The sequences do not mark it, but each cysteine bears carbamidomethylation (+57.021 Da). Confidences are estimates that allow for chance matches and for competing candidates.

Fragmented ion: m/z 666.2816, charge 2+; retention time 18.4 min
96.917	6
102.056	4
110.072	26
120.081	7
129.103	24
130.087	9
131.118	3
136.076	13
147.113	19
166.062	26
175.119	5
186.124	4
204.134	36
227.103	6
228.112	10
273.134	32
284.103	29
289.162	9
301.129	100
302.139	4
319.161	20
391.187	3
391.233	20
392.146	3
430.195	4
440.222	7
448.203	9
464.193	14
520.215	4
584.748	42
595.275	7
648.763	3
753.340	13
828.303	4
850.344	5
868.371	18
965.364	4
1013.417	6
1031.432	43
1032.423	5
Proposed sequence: YHYN(+0.98)GTFEDGK
Confidence in the match: 0.99
Mods: deamidation on N4
Calculated monoisotopic mass: 1330.5466 Da
Mass error: +1.5 ppm
Intensity explained: 74%
Backbone bonds with an ion: 9 of 10
Protein: Peptidyl-prolyl cis-trans isomerase FKBP10 (FKBP10, Q96AY3)
Position in protein: 67-77
Taxon: Homo sapiens
Observed mass: 1330.549 Da
Residues whose order the peaks leave open: G5-T6
Ions assigned: 147.11 -> y1, 204.13 -> y2, 319.16 -> y3, 448.20 -> y4, 595.28 -> y5, 753.34 -> y7, 868.37 -> y8, 1031.43 -> y9, 584.75 -> y10^2, 301.13 -> b2, 464.19 -> b3, 129.10 -> y1-H2O, 130.09 -> y1-NH3, 186.12 -> y2-H2O, 430.20 -> y4-H2O, 273.13 -> a2, 392.15 -> FED internal, 102.06 -> immonium E, 110.07 -> immonium H, 120.08 -> immonium F, 136.08 -> immonium Y

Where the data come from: Taxon: Homo sapiens. Experimental condition: strain: HEK293; material: cultured cells; genotype: expressing SELENON R189* nonsense variant (FLAG-tagged); treatment: sodium selenite; dose: 1 µM; extract: FLAG immunoprecipitation, gel-separated. The peptides result from digestion with trypsin. Note that the data were acquired on Q Exactive with HCD fragmentation.